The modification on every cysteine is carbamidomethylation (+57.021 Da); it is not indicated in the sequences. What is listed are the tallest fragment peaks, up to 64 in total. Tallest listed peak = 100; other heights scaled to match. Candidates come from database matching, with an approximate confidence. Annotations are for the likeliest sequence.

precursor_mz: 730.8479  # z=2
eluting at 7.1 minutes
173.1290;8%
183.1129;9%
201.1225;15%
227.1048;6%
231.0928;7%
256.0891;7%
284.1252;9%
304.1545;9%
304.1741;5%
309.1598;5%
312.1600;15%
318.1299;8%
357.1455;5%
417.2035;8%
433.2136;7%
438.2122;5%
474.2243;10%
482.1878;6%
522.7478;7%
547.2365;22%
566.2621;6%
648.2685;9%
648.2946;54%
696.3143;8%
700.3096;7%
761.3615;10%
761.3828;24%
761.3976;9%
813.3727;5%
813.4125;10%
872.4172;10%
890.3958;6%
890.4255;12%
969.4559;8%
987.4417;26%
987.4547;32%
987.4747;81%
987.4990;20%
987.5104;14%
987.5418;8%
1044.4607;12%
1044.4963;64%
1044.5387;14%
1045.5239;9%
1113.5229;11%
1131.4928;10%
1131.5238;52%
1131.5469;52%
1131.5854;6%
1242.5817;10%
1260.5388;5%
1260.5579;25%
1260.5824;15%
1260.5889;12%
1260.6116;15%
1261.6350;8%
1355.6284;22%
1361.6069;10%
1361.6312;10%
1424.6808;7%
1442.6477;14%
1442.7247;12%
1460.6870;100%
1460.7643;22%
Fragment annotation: [(173.1290, "a2+"), (183.1129, "b2-H2O+"), (201.1225, "b2+"), (227.1048, "internal-PE"), (284.1252, "internal-GPE"), (312.1600, "b3-H2O+"), (318.1299, "internal-TES"), (417.2035, "b4+"), (474.2243, "b5+"), (522.7478, "y9++"), (547.2365, "y4+"), (566.2621, "y10++"), (648.2946, "y5+"), (700.3096, "b7+"), (761.3828, "y6+"), (813.4125, "b8+"), (872.4172, "y7-H2O+"), (890.4255, "y7+"), (969.4559, "y8-H2O+"), (987.4747, "y8+"), (1044.4963, "y9+"), (1113.5229, "y10-H2O+"), (1131.5238, "y10+"), (1242.5817, "y11-H2O+"), (1260.5824, "y11+"), (1361.6069, "y12+"), (1460.6870, "precursor+")]
Proposed sequence: VTESGPELTNEER (confidence 99%)
PTMs: none
Molecular formula: C59H97N17O26
Calculated mass: 1459.6791 Da
Measured neutral mass: 1459.681 Da
Residues whose order the peaks leave open: N10-R13

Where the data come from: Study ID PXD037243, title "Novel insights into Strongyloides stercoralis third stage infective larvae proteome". The sample analysed here came from Strongyloides stercoralis. The study characterises the proteome of Strongyloides stercoralis infective third-stage larvae (iL3) cultured from the stool of an infected person. Identified proteins were annotated by GO and InterPro terms and screened for low homology and predicted B-cell epitopes to propose serodiagnostic candidates. There is no comparison between conditions. Experimental condition: material: infective third-stage larvae (iL3); time: 3 days agar plate culture; extract: RapiGest SF in TEAB lysate, tryptic digest. The peptides result from digestion with trypsin. The data come from TripleTOF 5600.